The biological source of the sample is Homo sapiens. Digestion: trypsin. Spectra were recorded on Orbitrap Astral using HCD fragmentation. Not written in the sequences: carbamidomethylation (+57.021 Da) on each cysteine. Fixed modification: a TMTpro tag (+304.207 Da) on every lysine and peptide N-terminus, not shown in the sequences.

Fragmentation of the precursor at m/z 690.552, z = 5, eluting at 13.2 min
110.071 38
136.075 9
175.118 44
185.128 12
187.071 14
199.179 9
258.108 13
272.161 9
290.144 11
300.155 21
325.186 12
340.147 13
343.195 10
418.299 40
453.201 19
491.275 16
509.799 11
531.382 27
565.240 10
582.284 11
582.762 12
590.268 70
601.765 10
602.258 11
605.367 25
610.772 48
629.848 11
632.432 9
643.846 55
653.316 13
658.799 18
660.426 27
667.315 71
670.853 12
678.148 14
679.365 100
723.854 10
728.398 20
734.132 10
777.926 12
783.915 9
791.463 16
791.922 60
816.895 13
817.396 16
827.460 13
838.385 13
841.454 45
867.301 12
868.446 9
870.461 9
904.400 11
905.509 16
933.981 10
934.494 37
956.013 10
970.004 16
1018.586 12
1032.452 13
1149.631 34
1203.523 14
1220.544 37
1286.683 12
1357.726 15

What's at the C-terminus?
Arginine, i.e. R.

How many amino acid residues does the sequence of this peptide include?
27 residues in total.

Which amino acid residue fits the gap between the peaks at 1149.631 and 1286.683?
The residue matching the gap of 137.052 is histidine (H), residue mass 137.059.

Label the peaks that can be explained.
y1 +R 175.118
y2 +D 290.144
y3 +Y 453.201
y4 +H 590.268
y6 +FT 838.385
b1 +L 418.299
b2 +L 531.382
b3 +E 660.426
b4 +M 791.463
b5 +N 905.509
b6 +L 1018.586
b7 +M 1149.631
b8 +H 1286.683
b8 2+ 643.846
b9 +A 1357.726
b9 2+ 679.365
b11 2+ +PQ 791.922
b12 2+ +V 841.454
b14 2+ +AD 934.494
b15 2+ +A 970.004
y10-CH4SO 1220.544
b9-NH3 2+ 670.853
b13-NH3 2+ 868.446
a3 632.432
int AI 185.128
int AD 187.071
int ADA 258.108
int DAI 300.155
int PQV 325.186
int PQVADA 582.284
immonium H 110.071
immonium Y 136.075

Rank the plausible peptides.
  LLEMNLMHAPQVADAILGNQM(+15.99)FTHYDR, good, 90%

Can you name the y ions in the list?
y1, y2, y3, y4 and y6.

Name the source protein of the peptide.
Clathrin heavy chain 1 (CLTC, Q00610), residues 584 to 610.